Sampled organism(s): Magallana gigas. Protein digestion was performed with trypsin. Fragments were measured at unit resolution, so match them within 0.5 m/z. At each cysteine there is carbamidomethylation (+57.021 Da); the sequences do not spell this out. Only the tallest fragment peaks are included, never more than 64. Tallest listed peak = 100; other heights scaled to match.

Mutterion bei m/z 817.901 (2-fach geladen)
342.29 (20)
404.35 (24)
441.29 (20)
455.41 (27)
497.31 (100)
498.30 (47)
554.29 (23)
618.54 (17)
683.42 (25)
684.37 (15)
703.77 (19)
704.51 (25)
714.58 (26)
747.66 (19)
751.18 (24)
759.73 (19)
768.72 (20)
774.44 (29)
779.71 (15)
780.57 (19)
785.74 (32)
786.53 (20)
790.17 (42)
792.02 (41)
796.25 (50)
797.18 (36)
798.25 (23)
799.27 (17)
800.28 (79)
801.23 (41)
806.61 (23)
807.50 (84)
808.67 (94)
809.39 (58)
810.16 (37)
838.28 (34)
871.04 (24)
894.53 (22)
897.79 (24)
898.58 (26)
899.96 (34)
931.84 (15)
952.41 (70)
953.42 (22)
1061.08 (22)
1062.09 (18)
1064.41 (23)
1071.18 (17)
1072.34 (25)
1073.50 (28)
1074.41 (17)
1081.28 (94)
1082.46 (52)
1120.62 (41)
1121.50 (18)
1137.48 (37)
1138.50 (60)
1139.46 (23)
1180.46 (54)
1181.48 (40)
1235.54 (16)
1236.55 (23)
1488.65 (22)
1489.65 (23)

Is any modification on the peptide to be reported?
Modified: yes (oxidation on M11).

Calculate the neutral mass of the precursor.
1633.787 Da, which is the difference m/z − 1.00728 multiplied by 2.

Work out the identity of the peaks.
| m/z | ion |
|---|---|
| 342.29 | b3 |
| 455.41 | b4 |
| 554.29 | b5 |
| 683.42 | b6 |
| 703.77 | y12^2+ |
| 751.18 | y6 |
| 808.67 | parent-H2O^2+ |
| 838.28 | y7 |
| 952.41 | y8 |
| 953.42 | y8 M+1 |
| 1064.41 | y9-NH3 |
| 1081.28 | y9 |
| 1082.46 | y9 M+1 |
| 1180.46 | y10 |
| 1181.48 | y10 M+1 |
| 1488.65 | b13 |
| 1489.65 | b13 M+1 |

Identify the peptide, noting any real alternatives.
VELIVENSDNM(+15.99)EVK
Assignment confidence: confident
Not ruled out: none in contention

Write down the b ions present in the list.
b3, b4, b5, b6 and b13.

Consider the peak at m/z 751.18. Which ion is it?
Assignment for m/z 751.18: y6, i.e. the last 6 residues (DNMEVK), charge 1+.